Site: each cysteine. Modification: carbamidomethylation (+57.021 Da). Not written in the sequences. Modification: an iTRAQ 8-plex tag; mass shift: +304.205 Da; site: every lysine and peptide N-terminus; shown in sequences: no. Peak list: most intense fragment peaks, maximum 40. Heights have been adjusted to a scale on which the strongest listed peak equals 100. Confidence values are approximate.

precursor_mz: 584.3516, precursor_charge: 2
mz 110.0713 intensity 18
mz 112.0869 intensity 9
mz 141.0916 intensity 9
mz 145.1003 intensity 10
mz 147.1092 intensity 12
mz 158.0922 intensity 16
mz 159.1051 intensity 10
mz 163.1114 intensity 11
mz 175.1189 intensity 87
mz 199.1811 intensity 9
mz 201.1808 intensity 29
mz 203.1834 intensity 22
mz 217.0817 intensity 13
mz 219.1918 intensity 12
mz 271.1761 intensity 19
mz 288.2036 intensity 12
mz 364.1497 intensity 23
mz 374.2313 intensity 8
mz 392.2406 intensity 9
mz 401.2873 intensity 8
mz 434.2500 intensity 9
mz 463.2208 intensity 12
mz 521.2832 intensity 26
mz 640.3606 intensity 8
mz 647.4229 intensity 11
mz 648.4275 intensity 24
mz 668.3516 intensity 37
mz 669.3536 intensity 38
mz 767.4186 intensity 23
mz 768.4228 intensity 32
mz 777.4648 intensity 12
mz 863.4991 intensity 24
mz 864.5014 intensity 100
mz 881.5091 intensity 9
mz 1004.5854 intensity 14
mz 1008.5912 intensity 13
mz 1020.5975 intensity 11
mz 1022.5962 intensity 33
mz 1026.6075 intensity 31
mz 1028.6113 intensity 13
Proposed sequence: SEFVILR (confident, 99%)
Modifications: only the fixed ones | Measured neutral mass: 1166.689 Da
Annotation:
| m/z | ion |
|---|---|
| 175.1189 | y1+ |
| 668.3516 | b3+ |
| 521.2832 | b2+ |
| 767.4186 | b4+ |
| 271.1761 | y2-NH3+ |
| 158.0922 | y1-NH3+ |
| 288.2036 | y2+ |
| 647.4229 | y5+ |
| 112.0869 | imm(R-NH3) |
| 392.2406 | b1+ |
| 401.2873 | y3+ |
| 640.3606 | a3+ |

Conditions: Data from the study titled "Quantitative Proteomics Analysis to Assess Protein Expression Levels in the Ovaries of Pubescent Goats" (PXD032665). The biological source of the sample is Capra hircus. Conditions of this sample: strain: Anhui white goat; material: ovary; itraq mix: prepubertal and pubertal ovaries. Protein cleavage by trypsin. MS used: Q Exactive HF.